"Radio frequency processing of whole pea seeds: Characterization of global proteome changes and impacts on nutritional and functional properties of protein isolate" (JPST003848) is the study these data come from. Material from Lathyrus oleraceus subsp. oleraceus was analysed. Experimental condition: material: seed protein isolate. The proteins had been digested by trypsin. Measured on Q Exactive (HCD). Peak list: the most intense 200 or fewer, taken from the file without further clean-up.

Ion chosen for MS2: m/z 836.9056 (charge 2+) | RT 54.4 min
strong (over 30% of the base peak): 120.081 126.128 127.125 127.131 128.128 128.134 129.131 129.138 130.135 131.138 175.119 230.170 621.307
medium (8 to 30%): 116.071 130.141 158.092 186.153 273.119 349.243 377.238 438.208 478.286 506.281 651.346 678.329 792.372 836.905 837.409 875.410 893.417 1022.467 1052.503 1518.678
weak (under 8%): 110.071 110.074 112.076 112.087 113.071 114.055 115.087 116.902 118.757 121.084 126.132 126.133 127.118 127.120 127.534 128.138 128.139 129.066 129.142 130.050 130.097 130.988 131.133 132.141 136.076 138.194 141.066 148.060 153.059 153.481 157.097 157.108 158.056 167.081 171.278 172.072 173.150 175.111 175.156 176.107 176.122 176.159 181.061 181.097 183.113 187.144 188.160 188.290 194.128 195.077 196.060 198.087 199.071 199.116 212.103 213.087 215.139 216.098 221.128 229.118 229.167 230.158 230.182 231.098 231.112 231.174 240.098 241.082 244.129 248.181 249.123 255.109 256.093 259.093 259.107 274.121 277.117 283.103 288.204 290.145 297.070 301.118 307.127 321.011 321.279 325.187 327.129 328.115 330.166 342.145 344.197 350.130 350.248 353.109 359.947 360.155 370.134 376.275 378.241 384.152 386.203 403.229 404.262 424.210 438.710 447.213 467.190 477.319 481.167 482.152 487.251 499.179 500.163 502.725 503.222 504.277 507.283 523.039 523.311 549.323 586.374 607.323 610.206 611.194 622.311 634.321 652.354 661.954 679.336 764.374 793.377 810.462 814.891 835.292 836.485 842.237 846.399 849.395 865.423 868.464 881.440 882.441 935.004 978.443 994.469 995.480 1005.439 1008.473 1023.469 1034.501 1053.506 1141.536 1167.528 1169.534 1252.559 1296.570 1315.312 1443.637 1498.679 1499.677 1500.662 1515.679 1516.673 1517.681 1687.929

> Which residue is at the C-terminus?
Arginine, R.

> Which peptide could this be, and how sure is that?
{"[TMT6plex]-FEDGNTEFTLDR": "99%"}

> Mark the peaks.
112.09 -> R-NH3 immonium | 120.08 -> F immonium | 121.08 -> F immonium M+1 | 126.13 -> tag reporter | 126.13 -> tag reporter | 126.13 -> tag reporter | 127.12 -> tag reporter | 127.12 -> tag reporter | 127.13 -> tag reporter | 127.13 -> tag reporter | 128.13 -> tag reporter | 128.13 -> tag reporter | 128.14 -> tag reporter | 128.14 -> tag reporter | 129.13 -> tag reporter | 129.14 -> tag reporter | 129.14 -> tag reporter | 130.14 -> tag reporter | 130.14 -> tag reporter | 131.13 -> tag reporter | 131.14 -> tag reporter | 132.14 -> tag reporter M+1 | 157.11 -> y1-H2O | 158.09 -> y1-NH3 | 172.07 -> internal GN | 175.12 -> y1 | 176.12 -> y1 M+1 | 187.14 -> internal TL-CO | 198.09 -> internal NT-H2O | 213.09 -> internal TE-H2O | 215.14 -> internal TL | 216.10 -> internal NT | 221.13 -> internal FT-CO | 229.12 -> internal LD | 230.17 -> cleaved tag | 231.10 -> internal TE | 231.11 -> internal FT-H2O | 249.12 -> internal FT | 259.11 -> internal EF-H2O | 273.12 -> y2-NH3 | 274.12 -> y2-NH3 M+1 | 277.12 -> internal EF | 290.15 -> y2 | 330.17 -> internal TLD | 349.24 -> a1 | 350.25 -> a1 M+1 | 377.24 -> b1 | 378.24 -> b1 M+1 | 386.20 -> y3-NH3 | 403.23 -> y3 | 478.29 -> a2 | 487.25 -> y4-NH3 | 504.28 -> y4 | 506.28 -> b2 | 507.28 -> b2 M+1 | 621.31 -> b3 | 622.31 -> b3 M+1 | 634.32 -> y5-NH3 | 651.35 -> y5 | 652.35 -> y5 M+1 | 678.33 -> b4 | 679.34 -> b4 M+1 | 764.37 -> a5 | 792.37 -> b5 | 793.38 -> b5 M+1 | 836.91 -> p++ | 837.41 -> p++ M+1 | 865.42 -> a6 | 875.41 -> b6-H2O | 881.44 -> y7 | 882.44 -> y7 M+1 | 893.42 -> b6 | 978.44 -> y8-NH3 | 994.47 -> a7 | 995.48 -> a7 M+1 | 1005.44 -> b7-NH3 | 1022.47 -> b7 | 1023.47 -> b7 M+1 | 1052.50 -> y9 | 1053.51 -> y9 M+1 | 1141.54 -> a8 | 1167.53 -> y10 | 1169.53 -> b8 | 1252.56 -> b9-H2O | 1296.57 -> y11 | 1498.68 -> b11 | 1499.68 -> b11 M+1